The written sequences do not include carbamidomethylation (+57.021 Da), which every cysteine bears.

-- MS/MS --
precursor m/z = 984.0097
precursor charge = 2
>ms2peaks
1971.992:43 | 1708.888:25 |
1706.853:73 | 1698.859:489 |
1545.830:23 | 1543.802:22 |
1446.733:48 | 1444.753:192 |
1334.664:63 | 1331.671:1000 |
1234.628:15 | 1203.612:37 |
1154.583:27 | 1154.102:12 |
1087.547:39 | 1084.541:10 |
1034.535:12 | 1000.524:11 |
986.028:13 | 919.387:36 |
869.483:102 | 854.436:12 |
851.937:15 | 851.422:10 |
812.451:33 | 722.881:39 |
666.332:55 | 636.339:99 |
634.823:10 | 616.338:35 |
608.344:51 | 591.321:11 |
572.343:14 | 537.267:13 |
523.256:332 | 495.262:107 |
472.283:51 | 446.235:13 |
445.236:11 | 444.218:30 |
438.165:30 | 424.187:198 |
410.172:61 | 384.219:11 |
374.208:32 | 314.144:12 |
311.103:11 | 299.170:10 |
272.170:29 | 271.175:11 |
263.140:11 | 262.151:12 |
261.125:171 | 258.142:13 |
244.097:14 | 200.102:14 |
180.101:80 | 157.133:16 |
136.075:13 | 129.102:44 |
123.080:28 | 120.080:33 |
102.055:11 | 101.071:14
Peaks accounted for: [(262.151, "y2 +SR"), (472.283, "y4 +PL"), (616.338, "y6 +GS"), (812.451, "y8 +PV"), (869.483, "y9 +G"), (1000.524, "y10 +M"), (1087.547, "y11 +S"), (1234.628, "y12 +F"), (1331.671, "y13 +P"), (666.332, "y13(2+)"), (1444.753, "y14 +L"), (722.881, "y14(2+)"), (1543.802, "y15 +V"), (1706.853, "y16 +Y"), (261.125, "b2 +IM[+15.9949]"), (424.187, "b3 +Y"), (523.256, "b4 +V"), (636.339, "b5 +L"), (572.343, "b5-CH4SO"), (1034.535, "b9-CH4SO"), (495.262, "a4"), (608.344, "a5"), (263.140, "int(YV)"), (311.103, "int(M[+15.9949]Y)"), (410.172, "int(M[+15.9949]YV)"), (120.080, "immonium F"), (136.075, "immonium Y")]
Potential peptides: {"IM[+15.9949]YVLPFSMGPVGSPLSR": "confident, 99%"}
Modifications: oxidation on M2; Elemental formula: C90H143N21O24S2; Matched intensity: 68%; Bond coverage: 12 of 17; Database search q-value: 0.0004; Protein: Phosphoenolpyruvate carboxykinase [GTP], mitochondrial (Pck2, Q8BH04); Position in protein: 156-173; Observed mass: 1966.005 Da; Order taken from the database: I1-M2, P11-V12, G13-S14, P15-L16, S17-R18

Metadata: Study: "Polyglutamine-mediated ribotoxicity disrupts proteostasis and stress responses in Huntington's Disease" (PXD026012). Organisms in this study: Homo sapiens and Mus musculus. Protease for the digest: trypsin. Fragment peaks have been charge-reduced to 1+ wherever their charge could be determined.